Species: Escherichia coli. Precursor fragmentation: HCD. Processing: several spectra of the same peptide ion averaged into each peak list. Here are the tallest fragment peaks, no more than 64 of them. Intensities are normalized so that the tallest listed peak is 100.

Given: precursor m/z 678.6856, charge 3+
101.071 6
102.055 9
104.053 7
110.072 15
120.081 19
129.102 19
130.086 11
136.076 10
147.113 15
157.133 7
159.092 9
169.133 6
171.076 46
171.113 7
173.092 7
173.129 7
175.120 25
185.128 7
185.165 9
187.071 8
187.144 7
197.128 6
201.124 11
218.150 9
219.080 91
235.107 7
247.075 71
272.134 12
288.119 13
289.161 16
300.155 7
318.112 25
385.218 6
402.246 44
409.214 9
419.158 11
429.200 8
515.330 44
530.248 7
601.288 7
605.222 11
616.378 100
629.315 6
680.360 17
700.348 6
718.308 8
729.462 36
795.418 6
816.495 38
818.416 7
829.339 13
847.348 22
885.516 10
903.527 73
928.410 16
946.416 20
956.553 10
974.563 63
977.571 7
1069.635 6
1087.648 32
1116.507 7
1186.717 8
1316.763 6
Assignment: DMATGEIEVLASSLTIIN(deam)R
Certainty: very likely
Next best: -
Molecular formula: C86H148N22O32S | Share of listed intensity explained: 32% | Cleavages seen: 8 of 18 | Residues whose order the peaks leave open: D1-M2, G5-E6, L10-N18
Fragment matches:
101.071 6 ?
102.055 9 immonium E
104.053 7 immonium M
110.072 15 ?
120.081 19 ?
129.102 19 ?
130.086 11 ?
136.076 10 ?
147.113 15 ?
157.133 7 ?
159.092 9 ?
169.133 6 ?
171.076 46 ?
171.113 7 ?
173.092 7 ?
173.129 7 ?
175.120 25 y1+
185.128 7 ?
185.165 9 ?
187.071 8 ?
187.144 7 ?
197.128 6 ?
201.124 11 ?
218.150 9 ?
219.080 91 a2+
235.107 7 ?
247.075 71 b2+
272.134 12 y2-H2O+
288.119 13 TGE internal
289.161 16 ?
300.155 7 GEI internal
318.112 25 b3+
385.218 6 y3-H2O+
402.246 44 ?
409.214 9 ?
419.158 11 b4+
429.200 8 GEIE internal
515.330 44 ?
530.248 7 ?
601.288 7 ?
605.222 11 b6+
616.378 100 ?
629.315 6 ?
680.360 17 ?
700.348 6 ?
718.308 8 b7+
729.462 36 ?
795.418 6 ?
816.495 38 ?
818.416 7 ?
829.339 13 b8-H2O+
847.348 22 b8+
885.516 10 ?
903.527 73 ?
928.410 16 b9-H2O+
946.416 20 b9+
956.553 10 ?
974.563 63 ?
977.571 7 ?
1069.635 6 ?
1087.648 32 ?
1116.507 7 ?
1186.717 8 ?
1316.763 6 ?